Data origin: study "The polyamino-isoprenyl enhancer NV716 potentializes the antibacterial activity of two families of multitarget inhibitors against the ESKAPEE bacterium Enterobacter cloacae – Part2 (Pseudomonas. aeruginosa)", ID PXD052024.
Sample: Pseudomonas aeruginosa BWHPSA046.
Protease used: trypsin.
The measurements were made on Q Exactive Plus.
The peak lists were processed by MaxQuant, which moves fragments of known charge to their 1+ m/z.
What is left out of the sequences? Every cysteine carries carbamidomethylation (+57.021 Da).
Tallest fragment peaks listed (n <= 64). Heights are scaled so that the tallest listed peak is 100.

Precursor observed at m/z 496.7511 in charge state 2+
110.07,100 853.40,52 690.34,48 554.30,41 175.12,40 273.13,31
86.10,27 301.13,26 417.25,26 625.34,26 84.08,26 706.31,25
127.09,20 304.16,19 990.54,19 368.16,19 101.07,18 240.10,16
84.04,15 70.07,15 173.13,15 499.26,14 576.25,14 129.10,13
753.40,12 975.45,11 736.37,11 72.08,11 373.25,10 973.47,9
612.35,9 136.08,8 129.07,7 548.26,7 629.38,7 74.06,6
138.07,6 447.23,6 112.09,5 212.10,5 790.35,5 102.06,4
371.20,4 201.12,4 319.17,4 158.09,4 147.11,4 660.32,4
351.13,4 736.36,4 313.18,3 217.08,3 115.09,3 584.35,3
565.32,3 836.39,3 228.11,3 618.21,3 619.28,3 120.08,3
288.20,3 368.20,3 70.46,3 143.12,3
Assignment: (pyro)-QQQAHIER 99%
Mods: cyclisation to pyroglutamate on the N-terminus; Mass error: +4.1 ppm; Intensity explained: 48%; Order taken from the database: Q1-Q2
Ion assignments:
175.12 → y1
304.16 → y2
417.25 → y3
554.30 → y4
625.34 → y5
313.18 → y5^2
753.40 → y6
240.10 → b2
368.16 → b3
576.25 → b5
158.09 → y1-NH3
736.37 → y6-NH3
368.20 → y6-H2O^2
351.13 → b3-NH3
84.04 → a1
212.10 → a2
548.26 → a5
86.10 → imm(L/I)
101.07 → imm(Q)
102.06 → imm(E)
110.07 → imm(H)
112.09 → imm(R-NH3)